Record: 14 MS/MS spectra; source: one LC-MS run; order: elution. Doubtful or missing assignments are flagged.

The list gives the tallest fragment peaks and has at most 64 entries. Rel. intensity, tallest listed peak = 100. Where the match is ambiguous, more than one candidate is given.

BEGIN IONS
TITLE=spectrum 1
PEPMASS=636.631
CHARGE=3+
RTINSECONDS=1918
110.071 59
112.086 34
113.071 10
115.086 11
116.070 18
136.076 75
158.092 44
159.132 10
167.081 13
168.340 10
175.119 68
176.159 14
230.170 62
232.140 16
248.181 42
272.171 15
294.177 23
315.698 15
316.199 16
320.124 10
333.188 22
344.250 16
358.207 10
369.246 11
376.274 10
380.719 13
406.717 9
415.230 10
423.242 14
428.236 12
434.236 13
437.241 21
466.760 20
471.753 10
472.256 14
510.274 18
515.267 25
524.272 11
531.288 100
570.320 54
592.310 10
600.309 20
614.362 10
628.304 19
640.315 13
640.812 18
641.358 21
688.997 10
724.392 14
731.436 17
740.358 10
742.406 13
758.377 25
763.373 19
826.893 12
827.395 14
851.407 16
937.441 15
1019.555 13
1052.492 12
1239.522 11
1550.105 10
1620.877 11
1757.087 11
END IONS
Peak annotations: {"175.119": "y1", "232.140": "y2", "333.188": "y3", "434.236": "y4", "531.288": "y5", "294.177": "b3++", "437.241": "b6++", "524.272": "b8++", "158.092": "y1-NH3", "600.309": "y6-H3PO4", "763.373": "y7-H3PO4", "937.441": "y9-H3PO4", "570.320": "b3-NH3", "641.358": "b4-NH3", "742.406": "b5-NH3", "428.236": "b6-H2O++", "471.753": "b7-H2O++", "515.267": "b8-H2O++", "640.315": "b10-H3PO4++", "112.086": "R-NH3 immonium", "136.076": "Y immonium", "230.170": "whole tag", "640.812": "b10-H3PO4++ isotope"}
Assignment: [TMT6plex]-RSNATNSSYS[Phospho]PTTGR
Posterior probability: 0.98

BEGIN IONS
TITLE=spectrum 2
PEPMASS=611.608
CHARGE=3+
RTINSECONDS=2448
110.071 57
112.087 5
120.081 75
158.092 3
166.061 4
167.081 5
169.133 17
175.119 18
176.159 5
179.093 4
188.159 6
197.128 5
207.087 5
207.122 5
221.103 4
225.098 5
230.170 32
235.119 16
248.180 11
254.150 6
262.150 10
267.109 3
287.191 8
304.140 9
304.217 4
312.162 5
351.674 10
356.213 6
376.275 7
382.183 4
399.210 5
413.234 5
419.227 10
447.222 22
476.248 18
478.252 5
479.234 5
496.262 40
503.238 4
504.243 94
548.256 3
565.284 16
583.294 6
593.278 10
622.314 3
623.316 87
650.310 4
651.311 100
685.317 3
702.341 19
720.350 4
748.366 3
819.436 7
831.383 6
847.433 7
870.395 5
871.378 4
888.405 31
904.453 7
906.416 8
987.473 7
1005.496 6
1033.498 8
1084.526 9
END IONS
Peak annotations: {"175.119": "y1", "262.150": "y2", "399.210": "y3", "496.262": "y4", "287.191": "b1", "447.222": "b2", "504.243": "b3", "651.311": "b4", "748.366": "b5", "847.433": "b6", "904.453": "b7", "1033.498": "b8", "158.092": "y1-NH3", "382.183": "y3-NH3", "478.252": "y4-H2O", "479.234": "y4-NH3", "565.284": "y5-H3PO4", "702.341": "y6-H3PO4", "351.674": "y6-H3PO4++", "831.383": "y7-H3PO4", "888.405": "y8-H3PO4", "987.473": "y9-H3PO4", "1084.526": "y10-H3PO4", "419.227": "a2", "476.248": "a3", "623.316": "a4", "819.436": "a6", "1005.496": "a8", "169.133": "int. PV-CO", "197.128": "int. PV", "207.087": "int. HS-H2O", "207.122": "int. PH-CO", "225.098": "int. HS", "235.119": "int. PH", "254.150": "int. PVG", "267.109": "int. EH", "110.071": "H immonium", "112.087": "R-NH3 immonium", "120.081": "F immonium", "230.170": "whole tag"}
Assignment: [TMT6plex]-GC[Carbamidomethyl]GFPVGEHS[Phospho]PHSR
Posterior probability: 0.99

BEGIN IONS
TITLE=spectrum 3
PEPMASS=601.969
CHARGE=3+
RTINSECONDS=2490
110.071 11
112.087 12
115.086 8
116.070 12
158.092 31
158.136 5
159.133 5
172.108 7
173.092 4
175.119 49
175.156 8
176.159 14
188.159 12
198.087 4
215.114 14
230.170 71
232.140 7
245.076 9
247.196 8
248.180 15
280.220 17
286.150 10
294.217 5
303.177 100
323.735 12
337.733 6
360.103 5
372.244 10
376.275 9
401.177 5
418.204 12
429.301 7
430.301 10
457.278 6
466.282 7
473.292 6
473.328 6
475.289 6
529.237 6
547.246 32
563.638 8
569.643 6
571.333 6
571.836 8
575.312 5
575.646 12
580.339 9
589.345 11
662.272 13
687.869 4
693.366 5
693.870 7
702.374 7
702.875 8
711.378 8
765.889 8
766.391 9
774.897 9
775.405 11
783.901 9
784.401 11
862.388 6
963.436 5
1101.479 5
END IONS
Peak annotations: {"175.119": "y1", "232.140": "y2", "303.177": "y3", "418.204": "y4", "547.246": "y5", "662.272": "y6", "862.388": "y8", "963.436": "y9", "294.217": "b1++", "337.733": "b2++", "158.092": "y1-NH3", "215.114": "y2-NH3", "286.150": "y3-NH3", "401.177": "y4-NH3", "529.237": "y5-H2O", "372.244": "b3-H3PO4++", "466.282": "b5-H3PO4++", "580.339": "b7-H3PO4++", "702.374": "b9-H3PO4++", "245.076": "int. DE", "360.103": "int. DED", "112.087": "R-NH3 immonium", "230.170": "whole tag", "702.875": "b9-H3PO4++ isotope"}
Assignment: [TMT6plex]-K[TMT6plex]SS[Phospho]TSIDEDAGR
Posterior probability: 0.95

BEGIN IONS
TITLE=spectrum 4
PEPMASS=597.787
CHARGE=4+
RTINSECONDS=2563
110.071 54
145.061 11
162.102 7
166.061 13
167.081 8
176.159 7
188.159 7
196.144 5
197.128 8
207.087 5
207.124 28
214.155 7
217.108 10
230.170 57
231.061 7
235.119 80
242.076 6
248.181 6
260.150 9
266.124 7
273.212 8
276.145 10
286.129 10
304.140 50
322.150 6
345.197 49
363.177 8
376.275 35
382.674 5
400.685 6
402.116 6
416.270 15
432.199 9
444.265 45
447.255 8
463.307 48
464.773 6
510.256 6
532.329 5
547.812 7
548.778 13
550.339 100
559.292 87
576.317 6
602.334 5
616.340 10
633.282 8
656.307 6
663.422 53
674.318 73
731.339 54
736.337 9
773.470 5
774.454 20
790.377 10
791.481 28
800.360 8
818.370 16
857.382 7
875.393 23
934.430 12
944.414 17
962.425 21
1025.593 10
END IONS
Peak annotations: {"376.275": "y1", "463.307": "y2", "550.339": "y3", "663.422": "y4", "791.481": "y5", "464.773": "y6++", "1025.593": "y7", "345.197": "b1", "444.265": "b2", "559.292": "b3", "674.318": "b4", "731.339": "b5", "818.370": "b6", "875.393": "b7", "962.425": "b8", "532.329": "y3-H2O", "773.470": "y5-H2O", "774.454": "y5-NH3", "547.812": "y8-H3PO4++", "616.340": "y9-H3PO4++", "656.307": "b4-H2O", "800.360": "b6-H2O", "857.382": "b7-H2O", "944.414": "b8-H2O", "633.282": "b11-H3PO4++", "416.270": "a2", "790.377": "a6", "934.430": "a8", "145.061": "int. GS", "207.124": "int. PH-CO", "231.061": "int. DD", "235.119": "int. PH", "266.124": "int. HQ", "304.140": "int. SPH-H2O", "322.150": "int. SPH", "363.177": "int. PHQ", "402.116": "int. PHS[Phospho]", "110.071": "H immonium", "230.170": "whole tag"}
Assignment: [TMT6plex]-DVDDGSGSPHS[Phospho]PHQLSSK[TMT6plex]
Posterior probability: 0.99

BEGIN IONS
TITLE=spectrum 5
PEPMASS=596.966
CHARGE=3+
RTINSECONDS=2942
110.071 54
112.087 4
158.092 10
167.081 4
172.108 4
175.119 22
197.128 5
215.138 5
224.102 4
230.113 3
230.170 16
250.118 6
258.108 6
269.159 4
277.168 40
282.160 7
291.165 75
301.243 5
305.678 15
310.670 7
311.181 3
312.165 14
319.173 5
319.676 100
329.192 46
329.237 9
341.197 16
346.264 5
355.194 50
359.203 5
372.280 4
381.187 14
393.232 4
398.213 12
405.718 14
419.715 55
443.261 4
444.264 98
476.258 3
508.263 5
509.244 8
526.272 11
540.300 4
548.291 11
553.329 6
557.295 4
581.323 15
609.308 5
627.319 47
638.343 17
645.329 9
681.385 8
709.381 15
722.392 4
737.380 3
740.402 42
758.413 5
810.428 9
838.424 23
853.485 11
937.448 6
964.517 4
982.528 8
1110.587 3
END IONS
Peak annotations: {"175.119": "y1", "329.192": "y3", "329.237": "b1", "444.264": "b2", "581.323": "b3", "291.165": "b3++", "638.343": "b4", "319.676": "b4++", "709.381": "b5", "355.194": "b5++", "838.424": "b6", "419.715": "b6++", "476.258": "b7++", "158.092": "y1-NH3", "311.181": "y3-H2O", "312.165": "y3-NH3", "398.213": "y4-H3PO4", "526.272": "y5-H3PO4", "627.319": "y6-H3PO4", "740.402": "y7-H3PO4", "853.485": "y8-H3PO4", "982.528": "y9-H3PO4", "1110.587": "y11-H3PO4", "282.160": "b3-H2O++", "310.670": "b4-H2O++", "301.243": "a1", "553.329": "a3", "681.385": "a5", "810.428": "a6", "197.128": "int. IT-H2O", "215.138": "int. IT", "230.113": "int. TQ", "258.108": "int. GAE", "110.071": "H immonium", "112.087": "R-NH3 immonium", "230.170": "whole tag"}
Assignment: [TMT6plex]-VDHGAEIITQS[Phospho]PGR
Posterior probability: 0.98

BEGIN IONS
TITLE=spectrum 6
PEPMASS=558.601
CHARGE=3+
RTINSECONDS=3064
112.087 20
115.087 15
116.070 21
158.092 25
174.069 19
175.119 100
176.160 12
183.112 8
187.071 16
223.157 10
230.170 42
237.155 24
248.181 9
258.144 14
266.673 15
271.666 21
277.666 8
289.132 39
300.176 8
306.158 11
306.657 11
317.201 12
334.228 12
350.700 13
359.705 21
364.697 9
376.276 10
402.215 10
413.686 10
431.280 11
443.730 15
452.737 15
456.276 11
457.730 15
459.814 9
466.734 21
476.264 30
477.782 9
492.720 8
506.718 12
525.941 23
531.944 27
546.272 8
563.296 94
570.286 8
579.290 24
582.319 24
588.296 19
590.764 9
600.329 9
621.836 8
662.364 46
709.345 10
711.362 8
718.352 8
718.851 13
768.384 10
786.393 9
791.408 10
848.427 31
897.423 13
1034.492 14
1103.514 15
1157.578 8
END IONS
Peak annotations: {"175.119": "y1", "306.158": "y2", "476.264": "y4", "563.296": "y5", "662.364": "y6", "791.408": "y7", "848.427": "y8", "1034.492": "y10", "317.201": "b1", "237.155": "b2++", "413.686": "b5++", "506.718": "b7++", "158.092": "y1-NH3", "289.132": "y2-NH3", "402.215": "y3-NH3", "546.272": "y5-NH3", "1103.514": "y11-H3PO4", "456.276": "b2-NH3", "271.666": "b3-H3PO4++", "300.176": "b4-H3PO4++", "364.697": "b5-H3PO4++", "457.730": "b7-H3PO4++", "590.764": "b9-H2O++", "1157.578": "b10-H3PO4", "579.290": "b10-H3PO4++", "525.941": "prec-H3PO4+++", "187.071": "int. GE", "258.144": "int. SGL", "112.087": "R-NH3 immonium", "230.170": "whole tag"}
Assignment: [TMT6plex]-SRS[Phospho]GEGEVSGLMR
Posterior probability: 0.99

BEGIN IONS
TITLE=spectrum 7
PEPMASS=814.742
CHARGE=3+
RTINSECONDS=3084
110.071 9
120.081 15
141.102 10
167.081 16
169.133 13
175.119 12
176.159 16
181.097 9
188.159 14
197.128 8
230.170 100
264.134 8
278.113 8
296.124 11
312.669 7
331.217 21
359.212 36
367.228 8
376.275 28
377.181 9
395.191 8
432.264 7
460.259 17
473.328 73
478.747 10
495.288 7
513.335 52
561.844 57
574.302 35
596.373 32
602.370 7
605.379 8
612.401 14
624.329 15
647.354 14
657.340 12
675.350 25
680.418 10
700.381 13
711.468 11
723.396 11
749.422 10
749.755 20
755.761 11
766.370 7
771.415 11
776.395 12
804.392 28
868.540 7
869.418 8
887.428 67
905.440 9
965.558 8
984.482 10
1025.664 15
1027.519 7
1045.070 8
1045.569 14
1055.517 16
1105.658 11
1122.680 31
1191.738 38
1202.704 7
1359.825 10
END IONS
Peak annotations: {"376.275": "y1", "473.328": "y2", "1025.664": "y7", "513.335": "y7++", "359.212": "b1", "460.259": "b2", "574.302": "b3", "675.350": "b4", "804.392": "b5", "612.401": "y3-NH3", "711.468": "y4-NH3", "1191.738": "y9-H3PO4", "596.373": "y9-H3PO4++", "1359.825": "y11-H3PO4", "680.418": "y11-H3PO4++", "657.340": "b4-H2O", "887.428": "b6-H3PO4", "984.482": "b7-H3PO4", "1055.517": "b8-H3PO4", "331.217": "a1", "432.264": "a2", "647.354": "a4", "776.395": "a5", "230.170": "whole tag"}
Assignment: [TMT6plex]-ETNTET[Phospho]PAPS[Phospho]PTVVRPK[TMT6plex]
Posterior probability: 0.99

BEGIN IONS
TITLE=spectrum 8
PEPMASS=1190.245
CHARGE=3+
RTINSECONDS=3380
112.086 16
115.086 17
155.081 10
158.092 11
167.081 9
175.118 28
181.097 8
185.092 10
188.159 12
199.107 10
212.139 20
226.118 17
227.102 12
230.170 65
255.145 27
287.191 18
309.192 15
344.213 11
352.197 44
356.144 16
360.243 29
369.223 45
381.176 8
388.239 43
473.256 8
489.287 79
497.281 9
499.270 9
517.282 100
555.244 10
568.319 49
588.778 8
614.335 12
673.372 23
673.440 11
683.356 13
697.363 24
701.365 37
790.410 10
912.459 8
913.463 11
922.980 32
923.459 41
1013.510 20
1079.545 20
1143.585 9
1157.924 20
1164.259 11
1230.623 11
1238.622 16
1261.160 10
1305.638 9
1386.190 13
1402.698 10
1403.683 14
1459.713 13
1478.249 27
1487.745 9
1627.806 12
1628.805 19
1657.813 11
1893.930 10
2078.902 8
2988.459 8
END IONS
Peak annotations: {"175.118": "y1", "369.223": "y3", "497.281": "y4", "568.319": "y5", "697.363": "y6", "923.459": "y8", "1079.545": "y10", "1305.638": "y12", "1402.698": "y13", "1459.713": "y14", "1627.806": "y16", "287.191": "b1", "388.239": "b2", "517.282": "b3", "614.335": "b4", "701.365": "b5", "912.459": "b8", "1013.510": "b9", "1238.622": "b11", "158.092": "y1-NH3", "255.145": "y2-NH3", "352.197": "y3-NH3", "1893.930": "y19-NH3", "499.270": "b3-H2O", "683.356": "b5-H2O", "1487.745": "b29-H3PO4++", "360.243": "a2", "489.287": "a3", "673.372": "a5", "155.081": "int. PG", "167.081": "int. PS-H2O", "181.097": "int. TP-H2O", "185.092": "int. PS", "199.107": "int. TP", "226.118": "int. PQ", "227.102": "int. EP", "356.144": "int. PEE", "381.176": "int. GPPE", "555.244": "int. PEEAQ", "112.086": "R-NH3 immonium", "230.170": "whole tag", "1628.805": "y16 isotope"}
Assignment: [TMT6plex]-GTEPSPGGTPQPS[Phospho]RPVSPAGPPEGVPEEAQPPR
Posterior probability: 0.65
Could also be: [TMT6plex]-GTEPSPGGTPQPSRPVS[Phospho]PAGPPEGVPEEAQPPR (0.30)
The peaks do not settle the modification site.

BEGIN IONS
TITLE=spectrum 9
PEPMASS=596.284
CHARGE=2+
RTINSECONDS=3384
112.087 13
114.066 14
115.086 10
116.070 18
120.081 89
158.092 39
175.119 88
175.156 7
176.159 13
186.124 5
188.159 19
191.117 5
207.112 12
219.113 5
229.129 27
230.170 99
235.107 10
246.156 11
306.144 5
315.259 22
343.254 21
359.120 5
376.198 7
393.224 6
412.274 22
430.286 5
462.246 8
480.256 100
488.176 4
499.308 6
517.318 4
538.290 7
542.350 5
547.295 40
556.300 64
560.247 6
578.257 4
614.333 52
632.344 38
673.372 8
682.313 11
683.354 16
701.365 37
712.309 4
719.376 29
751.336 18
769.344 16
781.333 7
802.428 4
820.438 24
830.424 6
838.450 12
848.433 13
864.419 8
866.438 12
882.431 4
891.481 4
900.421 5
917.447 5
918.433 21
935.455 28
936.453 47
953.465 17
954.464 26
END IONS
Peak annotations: {"175.119": "y1", "246.156": "y2", "393.224": "y3", "480.256": "y4", "682.313": "y6", "343.254": "b1", "712.309": "b4", "158.092": "y1-NH3", "229.129": "y2-NH3", "376.198": "y3-NH3", "462.246": "y4-H2O", "578.257": "y5-NH3", "751.336": "y7-H3PO4", "412.274": "b2-H3PO4", "499.308": "b3-H3PO4", "614.333": "b4-H3PO4", "701.365": "b5-H3PO4", "781.333": "b5-H2O", "848.433": "b6-H3PO4", "315.259": "a1", "547.295": "prec-H3PO4++", "191.117": "int. FA-CO", "207.112": "int. SF-CO", "219.113": "int. FA", "235.107": "int. SF", "306.144": "int. SFA", "112.087": "R-NH3 immonium", "120.081": "F immonium", "230.170": "whole tag"}
Assignment: [TMT6plex]-LS[Phospho]SDSFAR
Posterior probability: 0.75
Could also be: [TMT6plex]-LSS[Phospho]DSFAR (0.15); [TMT6plex]-LSSDS[Phospho]FAR (0.10)
The peaks do not settle the modification site.

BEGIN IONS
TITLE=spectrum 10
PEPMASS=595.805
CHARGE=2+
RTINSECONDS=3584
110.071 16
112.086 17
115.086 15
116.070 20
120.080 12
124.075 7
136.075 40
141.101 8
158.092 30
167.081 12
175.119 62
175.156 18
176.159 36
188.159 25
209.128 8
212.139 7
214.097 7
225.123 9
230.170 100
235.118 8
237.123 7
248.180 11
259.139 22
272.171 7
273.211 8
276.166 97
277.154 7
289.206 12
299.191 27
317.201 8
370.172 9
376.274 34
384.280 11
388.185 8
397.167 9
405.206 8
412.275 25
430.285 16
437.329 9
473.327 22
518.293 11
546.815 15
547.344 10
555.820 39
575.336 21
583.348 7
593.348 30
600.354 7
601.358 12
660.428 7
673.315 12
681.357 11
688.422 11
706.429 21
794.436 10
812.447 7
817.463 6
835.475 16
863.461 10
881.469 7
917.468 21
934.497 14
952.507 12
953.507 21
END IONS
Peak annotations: {"175.119": "y1", "276.166": "y2", "405.206": "y3", "518.293": "y4", "681.357": "y5", "794.436": "y6", "397.167": "b1", "673.315": "b3", "158.092": "y1-NH3", "259.139": "y2-NH3", "388.185": "y3-NH3", "412.275": "b2-H3PO4", "575.336": "b3-H3PO4", "688.422": "b4-H3PO4", "817.463": "b5-H3PO4", "546.815": "prec-H3PO4++", "112.086": "R-NH3 immonium", "136.075": "Y immonium", "230.170": "whole tag"}
Assignment: [TMT6plex]-S[Phospho]LYLETR
Posterior probability: 0.99

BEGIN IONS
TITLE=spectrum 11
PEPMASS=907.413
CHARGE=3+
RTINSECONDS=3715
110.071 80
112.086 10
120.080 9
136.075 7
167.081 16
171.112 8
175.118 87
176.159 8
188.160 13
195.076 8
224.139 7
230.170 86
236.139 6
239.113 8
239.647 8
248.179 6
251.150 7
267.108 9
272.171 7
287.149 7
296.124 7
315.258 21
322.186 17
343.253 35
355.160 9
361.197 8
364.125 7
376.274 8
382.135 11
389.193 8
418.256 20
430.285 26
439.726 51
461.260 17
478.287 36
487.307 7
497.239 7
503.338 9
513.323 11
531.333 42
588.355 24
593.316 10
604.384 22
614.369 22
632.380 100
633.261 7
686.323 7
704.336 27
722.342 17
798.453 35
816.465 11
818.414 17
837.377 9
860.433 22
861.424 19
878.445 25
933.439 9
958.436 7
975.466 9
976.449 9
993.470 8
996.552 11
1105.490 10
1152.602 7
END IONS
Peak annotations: {"175.118": "y1", "478.287": "y3", "239.647": "y3++", "593.316": "y4", "878.445": "y7", "439.726": "y7++", "993.470": "y8", "497.239": "y8++", "343.253": "b1", "430.285": "b2", "531.333": "b3", "632.380": "b4", "816.465": "b6", "461.260": "y3-NH3", "860.433": "y7-H2O", "861.424": "y7-NH3", "975.466": "y8-H2O", "976.449": "y8-NH3", "1105.490": "y9-NH3", "513.323": "b3-H2O", "614.369": "b4-H2O", "798.453": "b6-H2O", "996.552": "b8-H3PO4", "315.258": "a1", "503.338": "a3", "604.384": "a4", "239.113": "int. HE-CO", "251.150": "int. LH", "267.108": "int. HE", "364.125": "int. HED-H2O", "382.135": "int. HED", "110.071": "H immonium", "112.086": "R-NH3 immonium", "120.080": "F immonium", "230.170": "whole tag"}
Assignment: [TMT6plex]-LSTTPSPT[Phospho]SS[Phospho]LHEDGVEDFRR
Posterior probability: 0.20
Could also be: [TMT6plex]-LSTTPSPTS[Phospho]S[Phospho]LHEDGVEDFRR (0.20); [TMT6plex]-LSTTPSPT[Phospho]S[Phospho]SLHEDGVEDFRR (0.20); [TMT6plex]-LSTTPS[Phospho]PTSS[Phospho]LHEDGVEDFRR (0.15)
The peaks do not settle the modification site.

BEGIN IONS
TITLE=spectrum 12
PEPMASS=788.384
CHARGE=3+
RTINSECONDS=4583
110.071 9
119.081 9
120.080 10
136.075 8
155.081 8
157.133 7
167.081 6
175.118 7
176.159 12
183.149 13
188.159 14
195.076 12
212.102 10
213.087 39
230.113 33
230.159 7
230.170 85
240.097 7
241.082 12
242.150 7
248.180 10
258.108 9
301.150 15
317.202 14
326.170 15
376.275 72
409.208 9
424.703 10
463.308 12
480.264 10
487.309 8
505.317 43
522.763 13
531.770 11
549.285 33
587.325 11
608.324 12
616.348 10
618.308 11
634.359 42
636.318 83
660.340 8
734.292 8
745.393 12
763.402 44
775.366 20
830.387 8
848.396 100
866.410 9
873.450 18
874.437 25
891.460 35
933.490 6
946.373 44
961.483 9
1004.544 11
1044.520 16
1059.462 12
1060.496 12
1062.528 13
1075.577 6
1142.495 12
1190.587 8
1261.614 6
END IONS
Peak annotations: {"376.275": "y1", "505.317": "y2", "634.359": "y3", "763.402": "y4", "891.460": "y5", "1004.544": "y6", "1075.577": "y7", "317.202": "b1", "480.264": "b2", "734.292": "b4", "946.373": "b6", "1059.462": "b7", "487.309": "y2-H2O", "616.348": "y3-H2O", "745.393": "y4-H2O", "873.450": "y5-H2O", "874.437": "y5-NH3", "549.285": "b3-H3PO4", "636.318": "b4-H3PO4", "848.396": "b6-H3PO4", "961.483": "b7-H3PO4", "1062.528": "b8-H3PO4", "1142.495": "b8-H2O", "1190.587": "b9-H3PO4", "1261.614": "b10-H3PO4", "212.102": "int. TQ-H2O", "213.087": "int. PD", "230.113": "int. TQ", "240.097": "int. QE-H2O", "242.150": "int. IQ", "258.108": "int. QE", "301.150": "int. TQA", "326.170": "int. PDI", "136.075": "Y immonium", "230.170": "whole tag"}
Assignment: [TMT6plex]-SYS[Phospho]SPDITQAIQEEEK[TMT6plex]
Posterior probability: 0.65
Could also be: [TMT6plex]-SYSS[Phospho]PDITQAIQEEEK[TMT6plex] (0.35)
The peaks do not settle the modification site.

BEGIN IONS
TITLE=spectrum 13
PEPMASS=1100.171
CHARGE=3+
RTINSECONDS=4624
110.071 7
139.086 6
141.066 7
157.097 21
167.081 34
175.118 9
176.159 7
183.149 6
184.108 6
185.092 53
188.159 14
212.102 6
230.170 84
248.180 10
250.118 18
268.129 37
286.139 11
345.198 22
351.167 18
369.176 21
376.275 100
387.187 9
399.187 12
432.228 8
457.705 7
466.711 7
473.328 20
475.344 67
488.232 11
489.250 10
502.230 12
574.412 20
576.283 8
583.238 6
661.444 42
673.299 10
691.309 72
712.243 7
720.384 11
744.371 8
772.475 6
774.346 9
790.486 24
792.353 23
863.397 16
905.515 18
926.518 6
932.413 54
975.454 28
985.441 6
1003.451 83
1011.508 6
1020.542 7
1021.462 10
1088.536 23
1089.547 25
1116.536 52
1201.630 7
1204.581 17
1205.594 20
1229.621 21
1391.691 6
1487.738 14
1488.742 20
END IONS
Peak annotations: {"376.275": "y1", "475.344": "y2", "574.412": "y3", "661.444": "y4", "790.486": "y5", "905.515": "y6", "1020.542": "y7", "985.441": "y26+++", "345.198": "b1", "432.228": "b2", "489.250": "b3", "576.283": "b4", "691.309": "b5", "792.353": "b6", "863.397": "b7", "772.475": "y5-H2O", "1204.581": "y9-H3PO4", "1487.738": "y12-H3PO4", "744.371": "y12-H3PO4++", "673.299": "b5-H2O", "774.346": "b6-H2O", "932.413": "b8-H3PO4", "1003.451": "b9-H3PO4", "1116.536": "b10-H3PO4", "1229.621": "b11-H3PO4", "157.097": "int. PS-CO", "167.081": "int. PS-H2O", "185.092": "int. PS", "268.129": "int. PST-H2O", "286.139": "int. PST", "387.187": "int. PSTT", "399.187": "int. PSVD", "230.170": "whole tag", "1205.594": "y9-H3PO4 isotope", "1488.742": "y12-H3PO4 isotope"}
Assignment: [TMT6plex]-DSGSDTAS[Phospho]AIIPSTTPSVDS[Phospho]DDESVVK[TMT6plex]
Posterior probability: 0.95

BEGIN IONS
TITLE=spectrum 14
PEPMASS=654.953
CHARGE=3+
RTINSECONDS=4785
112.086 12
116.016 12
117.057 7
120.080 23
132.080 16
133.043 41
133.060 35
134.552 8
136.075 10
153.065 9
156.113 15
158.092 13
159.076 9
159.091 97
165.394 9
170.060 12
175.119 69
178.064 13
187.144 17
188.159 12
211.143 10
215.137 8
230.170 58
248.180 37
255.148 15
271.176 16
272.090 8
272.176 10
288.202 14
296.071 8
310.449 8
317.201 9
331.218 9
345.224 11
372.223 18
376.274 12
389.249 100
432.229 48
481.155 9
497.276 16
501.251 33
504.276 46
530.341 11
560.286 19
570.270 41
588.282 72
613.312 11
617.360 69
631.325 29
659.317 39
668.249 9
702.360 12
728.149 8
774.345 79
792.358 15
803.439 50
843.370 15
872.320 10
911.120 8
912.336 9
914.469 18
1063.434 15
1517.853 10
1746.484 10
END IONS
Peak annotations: {"175.119": "y1", "288.202": "y2", "389.249": "y3", "504.276": "y4", "617.360": "y5", "803.439": "y6", "317.201": "b1", "432.229": "b2", "872.320": "b6", "158.092": "y1-NH3", "271.176": "y2-NH3", "372.223": "y3-NH3", "914.469": "y7-NH3", "501.251": "b3-H3PO4", "588.282": "b4-H3PO4", "668.249": "b4-H2O", "659.317": "b5-H3PO4", "774.345": "b6-H3PO4", "159.076": "int. SA", "187.144": "int. TL-CO", "215.137": "int. TL", "112.086": "R-NH3 immonium", "133.043": "C(cam) immonium", "159.091": "W immonium", "230.170": "whole tag"}
Assignment: [TMT6plex]-SDS[Phospho]SADC[Carbamidomethyl]QWLDTLR
Posterior probability: 0.70
Could also be: [TMT6plex]-SDSS[Phospho]ADC[Carbamidomethyl]QWLDTLR (0.25)
The peaks do not settle the modification site.

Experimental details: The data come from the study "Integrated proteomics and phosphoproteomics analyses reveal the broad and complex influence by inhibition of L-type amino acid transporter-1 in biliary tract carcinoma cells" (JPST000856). Source species: Homo sapiens. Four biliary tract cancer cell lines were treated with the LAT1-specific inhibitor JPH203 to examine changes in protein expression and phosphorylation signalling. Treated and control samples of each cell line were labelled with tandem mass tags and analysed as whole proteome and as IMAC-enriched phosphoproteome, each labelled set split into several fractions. Sample conditions: strain: KKU-100; material: biliary tract cancer cells; extract: IMAC phosphopeptide enrichment. The enzyme used for digestion was trypsin. Instrument for these spectra: Q Exactive.